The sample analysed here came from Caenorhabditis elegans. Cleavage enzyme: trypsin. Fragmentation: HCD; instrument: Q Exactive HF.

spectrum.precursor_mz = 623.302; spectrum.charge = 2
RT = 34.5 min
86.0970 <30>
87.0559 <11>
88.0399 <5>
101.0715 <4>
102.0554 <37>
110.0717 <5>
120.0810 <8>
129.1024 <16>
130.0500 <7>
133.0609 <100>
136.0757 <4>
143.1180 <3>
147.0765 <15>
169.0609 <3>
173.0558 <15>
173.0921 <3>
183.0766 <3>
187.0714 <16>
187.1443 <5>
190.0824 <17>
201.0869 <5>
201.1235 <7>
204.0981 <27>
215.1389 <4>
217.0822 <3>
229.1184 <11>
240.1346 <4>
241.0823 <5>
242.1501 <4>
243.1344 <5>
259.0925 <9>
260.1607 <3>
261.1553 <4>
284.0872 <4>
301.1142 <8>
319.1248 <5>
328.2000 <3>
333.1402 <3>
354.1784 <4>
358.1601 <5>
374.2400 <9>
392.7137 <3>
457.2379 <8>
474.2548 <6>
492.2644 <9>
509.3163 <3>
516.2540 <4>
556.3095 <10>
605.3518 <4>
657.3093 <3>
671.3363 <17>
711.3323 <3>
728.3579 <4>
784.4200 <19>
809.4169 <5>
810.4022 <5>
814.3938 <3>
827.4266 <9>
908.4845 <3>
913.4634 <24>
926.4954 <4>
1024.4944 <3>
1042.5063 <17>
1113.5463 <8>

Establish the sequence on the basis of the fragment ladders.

A precursor at m/z 623.302 with charge 2+ means a neutral mass of 1244.589 Da.

y series, C-terminal end first, starting from the mass of water plus a proton (19.018):
y1 133.0609: +114.0431 = N
y2 204.0981: +71.0372 = A
y3 333.1402: +129.0421 = E
Last y ion to whole peptide (MH+): 912.46 = a gap, not read here

b series | from N-terminus | start H+ (1.007):
b ion 328.2000: +327.1927 = a gap, not read here
b ion 457.2379: +129.0379 = E
b ion 556.3095: +99.0716 = V
b ion 671.3363: +115.0268 = D
b ion 784.4200: +113.0837 = L/I
b ion 913.4634: +129.0434 = E
b ion 1042.5063: +129.0429 = E
b ion 1113.5463: +71.0400 = A
From the final b ion to the whole peptide (MH+ minus water): 114.04 = N

Together the steps give {327.1927}EVDLEEAN, with each open stretch written as its mass. L is written for L/I.

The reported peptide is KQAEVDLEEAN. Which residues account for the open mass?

- KQA: calculated 327.191, observed 327.1927
Whole peptide: calculated 1244.588 Da, measured 1244.589.

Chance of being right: 99%
Annotation: y_1 at 133.0609; y_2 at 204.0981; y_3 at 333.1402; b_3 at 328.2000; b_4 at 457.2379; b_5 at 556.3095; b_6 at 671.3363; b_7 at 784.4200; b_7++ at 392.7137; b_8 at 913.4634; b_9 at 1042.5063; b_10 at 1113.5463; y_2-NH3 at 187.0714; b_2-NH3 at 240.1346; b_9-H2O at 1024.4944; internal AE-CO at 173.0921; internal AE-H2O at 183.0766; internal AE at 201.0869; internal EV-CO at 201.1235; internal LE-CO at 215.1389; internal EV at 229.1184; internal EE-H2O at 241.0823; internal LE at 243.1344; internal EE at 259.0925; internal DLE at 358.1601; immonium L/I at 86.0970; immonium N at 87.0559; immonium D at 88.0399; immonium Q at 101.0715; immonium E at 102.0554